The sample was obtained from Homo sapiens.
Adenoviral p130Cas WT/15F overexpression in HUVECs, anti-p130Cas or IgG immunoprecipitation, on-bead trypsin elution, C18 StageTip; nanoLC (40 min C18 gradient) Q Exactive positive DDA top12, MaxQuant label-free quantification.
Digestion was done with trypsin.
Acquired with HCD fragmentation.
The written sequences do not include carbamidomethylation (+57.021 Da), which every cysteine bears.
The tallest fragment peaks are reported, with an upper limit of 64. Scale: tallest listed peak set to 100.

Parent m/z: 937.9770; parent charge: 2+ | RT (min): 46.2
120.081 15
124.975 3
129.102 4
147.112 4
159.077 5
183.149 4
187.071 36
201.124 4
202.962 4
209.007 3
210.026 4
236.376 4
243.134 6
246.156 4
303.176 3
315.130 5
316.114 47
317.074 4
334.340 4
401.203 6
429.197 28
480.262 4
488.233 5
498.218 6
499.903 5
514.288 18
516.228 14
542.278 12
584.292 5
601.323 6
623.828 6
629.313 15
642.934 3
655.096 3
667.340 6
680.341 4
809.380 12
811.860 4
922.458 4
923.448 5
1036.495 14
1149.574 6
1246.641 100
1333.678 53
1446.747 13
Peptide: GEELLSPLNLEQ[+0.9840]AAYAR
Probability: 99%
Modified residues: deamidation on Q12
Formula: C82H131N21O29
Calculated mass: 1873.9422 Da
Intensity explained: 79%
Backbone bonds with an ion: 12 of 16
Organism: Homo sapiens
Precursor neutral mass: 1873.939 Da
Residues whose order the peaks leave open: G1-E2, Q12-A13, A14-Y15, A16-R17
What each peak is:
159.077	a2
187.071	b2
201.124	int. LS
243.134	int. EL
246.156	y2
316.114	b3
401.203	a4
429.197	b4
480.262	y4
514.288	a5
542.278	b5
601.323	a6
623.828	y11(2+)
629.313	b6
667.340	y12(2+)
680.341	y6
809.380	y7
922.458	y8
1036.495	y9
1149.574	y10
1246.641	y11
1333.678	y12
1446.747	y13